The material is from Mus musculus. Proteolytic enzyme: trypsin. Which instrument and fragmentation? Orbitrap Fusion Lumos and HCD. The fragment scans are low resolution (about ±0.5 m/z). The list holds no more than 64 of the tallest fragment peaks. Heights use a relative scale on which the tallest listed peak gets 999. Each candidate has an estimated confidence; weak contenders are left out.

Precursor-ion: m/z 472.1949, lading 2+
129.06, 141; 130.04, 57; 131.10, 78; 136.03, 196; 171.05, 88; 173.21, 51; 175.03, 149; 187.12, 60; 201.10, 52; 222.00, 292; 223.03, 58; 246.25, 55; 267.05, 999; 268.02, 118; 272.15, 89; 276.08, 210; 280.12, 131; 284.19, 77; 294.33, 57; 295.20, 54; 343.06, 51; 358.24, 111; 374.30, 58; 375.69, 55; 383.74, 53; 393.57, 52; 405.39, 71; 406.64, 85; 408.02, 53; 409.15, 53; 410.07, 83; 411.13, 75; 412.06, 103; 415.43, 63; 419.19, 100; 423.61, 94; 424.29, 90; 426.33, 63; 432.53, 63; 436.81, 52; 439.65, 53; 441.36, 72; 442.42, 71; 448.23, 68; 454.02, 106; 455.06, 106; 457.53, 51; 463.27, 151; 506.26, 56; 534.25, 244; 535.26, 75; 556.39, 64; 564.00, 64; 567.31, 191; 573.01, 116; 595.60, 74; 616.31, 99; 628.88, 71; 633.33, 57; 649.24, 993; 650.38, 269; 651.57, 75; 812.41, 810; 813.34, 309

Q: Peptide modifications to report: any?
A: Negative.

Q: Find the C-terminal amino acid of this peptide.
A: R (arginine).

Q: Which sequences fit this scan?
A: MYDEETR
Probability correct: 0.98

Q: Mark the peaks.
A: 136.03 imm Y, 175.03 y1, 267.05 a2, 276.08 y2, 406.64 y6^2+, 410.07 b3, 463.27 p-H2O^2+, 534.25 y4, 535.26 y4 13C, 649.24 y5, 650.38 y5 13C, 812.41 y6, 813.34 y6 13C

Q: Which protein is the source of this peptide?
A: Keratin, type II cuticular Hb1 (Krt81, Q9ERE2), residues 242 to 248 (other genes whose proteins hold it: 2).